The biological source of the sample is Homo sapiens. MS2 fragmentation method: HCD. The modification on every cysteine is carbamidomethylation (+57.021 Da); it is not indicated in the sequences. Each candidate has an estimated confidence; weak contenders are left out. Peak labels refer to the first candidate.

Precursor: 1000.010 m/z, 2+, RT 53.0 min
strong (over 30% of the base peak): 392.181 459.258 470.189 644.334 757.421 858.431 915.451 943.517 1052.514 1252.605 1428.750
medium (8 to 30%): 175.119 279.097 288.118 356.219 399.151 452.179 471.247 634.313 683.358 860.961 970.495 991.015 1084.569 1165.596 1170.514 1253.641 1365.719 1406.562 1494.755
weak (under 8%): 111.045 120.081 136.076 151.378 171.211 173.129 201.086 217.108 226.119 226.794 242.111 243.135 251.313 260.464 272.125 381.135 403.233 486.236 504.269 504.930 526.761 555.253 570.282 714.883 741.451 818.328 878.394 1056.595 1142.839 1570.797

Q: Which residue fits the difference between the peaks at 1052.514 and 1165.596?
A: Subtraction gives 113.082, which matches the residue mass of leucine or isoleucine (L/I) (113.084).

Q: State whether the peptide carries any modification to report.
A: No modifications to list.

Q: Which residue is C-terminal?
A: Residue: arginine (R).

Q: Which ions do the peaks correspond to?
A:
175.119: y1 +R
403.233: y3 +LD
858.431: y7
915.451: y8 +G
1052.514: y9 +H
526.761: y9^2
1165.596: y10 +L
1365.719: y12 +LS
683.358: y12^2
1494.755: y13 +E
860.961: y15^2 +LL
279.097: b2 +YD
392.181: b3 +L
634.313: b5 +LE
1084.569: b9
991.015: precursor-H2O^2
226.119: int PQ
243.135: int LE
356.219: int LLE
471.247: int DLLE
136.076: Imm-Y

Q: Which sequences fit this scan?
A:
#1 YDLLELSLHGPQETLDR (very high)

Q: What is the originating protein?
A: Malonyl-CoA-acyl carrier protein transacylase, mitochondrial (MCAT, Q8IVS2), residues 100 to 116.

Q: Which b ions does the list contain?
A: b2, b3, b5 and b9.

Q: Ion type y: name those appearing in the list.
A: y1, y3, y7, y8, y9, y10, y12, y13 and y15.

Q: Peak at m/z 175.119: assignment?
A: For m/z 175.119, the assignment is y1: the last residue (R), charge 1+.